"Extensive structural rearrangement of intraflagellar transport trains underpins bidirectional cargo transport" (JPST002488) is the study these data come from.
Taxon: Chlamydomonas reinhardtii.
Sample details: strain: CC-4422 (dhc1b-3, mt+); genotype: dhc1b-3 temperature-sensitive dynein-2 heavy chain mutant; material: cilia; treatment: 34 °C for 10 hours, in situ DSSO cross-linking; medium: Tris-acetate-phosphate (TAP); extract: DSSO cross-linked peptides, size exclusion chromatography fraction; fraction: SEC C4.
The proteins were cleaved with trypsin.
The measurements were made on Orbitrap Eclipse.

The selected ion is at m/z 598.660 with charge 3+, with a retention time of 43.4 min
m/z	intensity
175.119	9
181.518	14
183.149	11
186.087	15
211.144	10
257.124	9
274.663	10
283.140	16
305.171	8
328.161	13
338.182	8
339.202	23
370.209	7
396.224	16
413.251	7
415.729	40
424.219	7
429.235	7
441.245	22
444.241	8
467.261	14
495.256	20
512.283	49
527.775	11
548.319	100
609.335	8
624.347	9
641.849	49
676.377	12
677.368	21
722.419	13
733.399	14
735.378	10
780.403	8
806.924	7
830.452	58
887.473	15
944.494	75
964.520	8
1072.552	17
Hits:
#1 AAGQLAPLQGGPGQPIYR 99%
Theoretical neutral mass: 1792.9584 Da | Intensity explained: 89% | Backbone bonds with an ion: 13 of 17 | Protein: Nephrocystin 3-like N-terminal domain-containing protein (CHLRE_12g512750v5, A0A2K3D2H6) | Order taken from the database: A1-Q4, P15-I16
Assigned peaks: 175.119 y1 | 338.182 y2 | 548.319 y4 | 274.663 y4 2+ | 676.377 y5 | 733.399 y6 | 830.452 y7 | 415.729 y7 2+ | 887.473 y8 | 444.241 y8 2+ | 944.494 y9 | 1072.552 y10 | 641.849 y12 2+ | 677.368 y13 2+ | 328.161 b4 | 441.245 b5 | 512.283 b6 | 609.335 b7 | 722.419 b8 | 964.520 b11 | 424.219 b5-NH3 | 495.256 b6-NH3 | 413.251 a5 | 183.149 int. PL-CO | 186.087 int. GQ | 211.144 int. PL | 257.124 int. AGQ | 283.140 int. PGQ | 339.202 int. PLQ | 370.209 int. AGQL | 396.224 int. PLQG